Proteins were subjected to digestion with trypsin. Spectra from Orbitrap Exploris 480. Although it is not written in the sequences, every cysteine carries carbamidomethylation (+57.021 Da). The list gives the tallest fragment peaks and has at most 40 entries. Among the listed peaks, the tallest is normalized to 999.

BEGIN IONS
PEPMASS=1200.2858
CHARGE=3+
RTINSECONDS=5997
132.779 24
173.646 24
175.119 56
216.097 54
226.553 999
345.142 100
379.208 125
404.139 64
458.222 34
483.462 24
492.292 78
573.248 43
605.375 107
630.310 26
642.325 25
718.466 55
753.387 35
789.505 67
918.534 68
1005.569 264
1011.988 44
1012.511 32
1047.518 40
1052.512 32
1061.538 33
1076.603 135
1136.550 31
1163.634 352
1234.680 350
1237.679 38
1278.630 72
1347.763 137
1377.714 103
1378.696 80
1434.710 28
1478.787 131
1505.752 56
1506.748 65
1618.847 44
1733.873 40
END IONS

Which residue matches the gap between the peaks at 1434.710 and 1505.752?
A difference of 71.042 is observed; it matches alanine (A), residue mass 71.037.

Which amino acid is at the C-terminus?
Arginine, R.

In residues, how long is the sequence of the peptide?
35 residues long.

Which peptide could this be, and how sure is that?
{"TNEIDIDVVHAAVGAINSSDVMLASASEAIILGFR": "very high, 99%"}

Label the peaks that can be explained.
y(1)	175.119
b(2)	216.097
b(3)	345.142
y(3)	379.208
internal NSSD	404.139
b(4)	458.222
y(4)	492.292
b(5)	573.248
y(5)	605.375
y(6)	718.466
b(15)(2+)	753.387
y(7)	789.505
y(8)	918.534
y(9)	1005.569
b(21)-NH3(2+)	1052.512
y(10)	1076.603
b(10)	1136.550
y(11)	1163.634
y(12)	1234.680
b(12)	1278.630
y(13)	1347.763
b(13)	1377.714
b(14)	1434.710
y(14)	1478.787
b(15)	1505.752
b(15)+i	1506.748
b(16)	1618.847